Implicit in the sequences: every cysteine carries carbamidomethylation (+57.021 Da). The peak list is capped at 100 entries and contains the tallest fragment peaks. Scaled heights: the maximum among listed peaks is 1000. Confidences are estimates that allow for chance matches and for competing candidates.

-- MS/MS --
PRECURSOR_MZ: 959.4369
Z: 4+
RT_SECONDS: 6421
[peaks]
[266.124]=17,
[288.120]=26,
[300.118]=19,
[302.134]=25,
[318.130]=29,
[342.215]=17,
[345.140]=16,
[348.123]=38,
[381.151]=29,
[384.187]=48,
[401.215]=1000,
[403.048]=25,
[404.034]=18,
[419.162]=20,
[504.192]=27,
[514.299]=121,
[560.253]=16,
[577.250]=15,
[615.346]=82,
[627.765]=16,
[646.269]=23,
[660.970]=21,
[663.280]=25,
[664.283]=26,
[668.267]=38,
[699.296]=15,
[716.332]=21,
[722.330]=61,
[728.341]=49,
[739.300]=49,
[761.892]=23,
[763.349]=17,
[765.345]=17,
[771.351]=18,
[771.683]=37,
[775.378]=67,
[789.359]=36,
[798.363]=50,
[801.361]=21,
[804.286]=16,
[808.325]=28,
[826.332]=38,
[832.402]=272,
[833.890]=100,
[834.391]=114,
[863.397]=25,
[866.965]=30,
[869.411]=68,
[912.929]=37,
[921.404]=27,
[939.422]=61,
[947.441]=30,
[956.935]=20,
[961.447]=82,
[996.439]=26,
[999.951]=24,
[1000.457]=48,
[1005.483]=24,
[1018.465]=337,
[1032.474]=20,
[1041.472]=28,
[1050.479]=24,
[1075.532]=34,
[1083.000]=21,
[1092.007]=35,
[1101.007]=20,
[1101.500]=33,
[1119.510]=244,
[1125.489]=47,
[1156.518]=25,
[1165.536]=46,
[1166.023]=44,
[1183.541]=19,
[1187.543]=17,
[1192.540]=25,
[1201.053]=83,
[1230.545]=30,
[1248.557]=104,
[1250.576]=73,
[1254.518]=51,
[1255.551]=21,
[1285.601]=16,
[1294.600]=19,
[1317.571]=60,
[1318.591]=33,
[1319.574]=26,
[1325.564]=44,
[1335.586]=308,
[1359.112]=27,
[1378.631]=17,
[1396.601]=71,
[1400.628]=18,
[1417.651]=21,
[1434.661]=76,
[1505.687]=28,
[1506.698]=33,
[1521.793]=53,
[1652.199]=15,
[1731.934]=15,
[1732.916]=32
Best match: AHGDGTEASLGEEAAKAAASSSTTEAVSETGEGCTLPER (98%)
PTMs: only the fixed ones
Theoretical neutral mass: 3833.7134 Da
Precursor mass error: +1.3 ppm
Share of listed intensity explained: 82%
Cleavages seen: 30 of 38
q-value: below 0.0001
Annotated peaks: 401.215 y3; 514.299 y4; 615.346 y5; 775.378 y6; 832.402 y7; 961.447 y8; 1018.465 y9; 1119.510 y10; 560.253 y10 2+; 1248.557 y11; 1335.586 y12; 1434.661 y13; 1505.687 y14; 266.124 b3; 381.151 b4; 668.267 b7; 739.300 b8; 826.332 b9; 939.422 b10; 996.439 b11; 1125.489 b12; 1254.518 b13; 627.765 b13 2+; 1325.564 b14; 663.280 b14 2+; 1396.601 b15; 798.363 b17 2+; 833.890 b18 2+; 869.411 b19 2+; 912.929 b20 2+; 999.951 b22 2+; 1050.479 b23 2+; 1101.007 b24 2+; 1165.536 b25 2+; 1201.053 b26 2+; 1250.576 b27 2+; 384.187 y3-NH3; 1000.457 y9-H2O; 1101.500 y10-H2O; 1230.545 y11-H2O; 1317.571 y12-H2O; 1417.651 y13-NH3; 808.325 b9-H2O; 921.404 b10-H2O; 1506.698 b16-H2O; 789.359 b17-H2O 2+; 947.441 b21-H2O 2+; 1041.472 b23-H2O 2+; 1092.007 b24-H2O 2+; 1156.518 b25-H2O 2+; 1192.540 b26-NH3 2+; 1285.601 b28-NH3 2+; 1400.628 b30-NH3 2+; 1652.199 b35-H2O 2+; 288.120 internal GTE; 300.118 internal SET-H2O; 302.134 internal TEA; 318.130 internal SET; 342.215 internal AAKA; 345.140 internal TGEG; 834.391 b18 2+ M+1

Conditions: The study's record names Leishmania tarentolae and Trypanosoma cruzi cruzi. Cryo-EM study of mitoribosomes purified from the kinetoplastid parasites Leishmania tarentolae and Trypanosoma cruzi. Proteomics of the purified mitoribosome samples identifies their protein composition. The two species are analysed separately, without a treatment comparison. Enzymatic digestion was performed using trypsin. The peptides were measured on Q Exactive.